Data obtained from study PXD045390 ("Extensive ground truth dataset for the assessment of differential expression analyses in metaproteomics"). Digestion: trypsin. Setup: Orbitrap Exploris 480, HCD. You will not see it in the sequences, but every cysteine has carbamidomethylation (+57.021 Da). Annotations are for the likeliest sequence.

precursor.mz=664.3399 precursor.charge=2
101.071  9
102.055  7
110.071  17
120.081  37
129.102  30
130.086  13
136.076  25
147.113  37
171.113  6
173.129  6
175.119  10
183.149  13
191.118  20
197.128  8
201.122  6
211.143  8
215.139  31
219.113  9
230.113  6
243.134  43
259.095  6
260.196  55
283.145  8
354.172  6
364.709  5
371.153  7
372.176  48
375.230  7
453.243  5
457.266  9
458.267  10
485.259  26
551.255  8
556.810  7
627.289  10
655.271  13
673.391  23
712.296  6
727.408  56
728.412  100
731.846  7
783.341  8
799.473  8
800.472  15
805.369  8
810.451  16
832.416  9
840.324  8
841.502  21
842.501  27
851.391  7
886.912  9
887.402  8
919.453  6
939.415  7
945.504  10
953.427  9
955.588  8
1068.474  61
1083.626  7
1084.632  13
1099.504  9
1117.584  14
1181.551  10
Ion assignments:
mz,ion
147.113,y1
260.196,y2
375.230,y3
673.391,y7
810.451,y8
371.153,b4
655.271,b6
712.296,b7
783.341,b8
1068.474,b11
1181.551,b12
129.102,y1-H2O
130.086,y1-NH3
627.289,a6
101.071,Imm-Q
110.071,Imm-H
120.081,Imm-F
Plausible peptides:
#1 (-17.03)-QTGTFHGAGIDLK 90%
Modifications: cyclisation to pyroglutamate on the N-terminus; Molecular formula: C59H90N16O19; Calculated monoisotopic mass: 1326.6568 Da; Precursor mass error: +6.3 ppm; Intensity explained: 34%; Bonds covered: 8 of 12; Precursor neutral mass: 1326.665 Da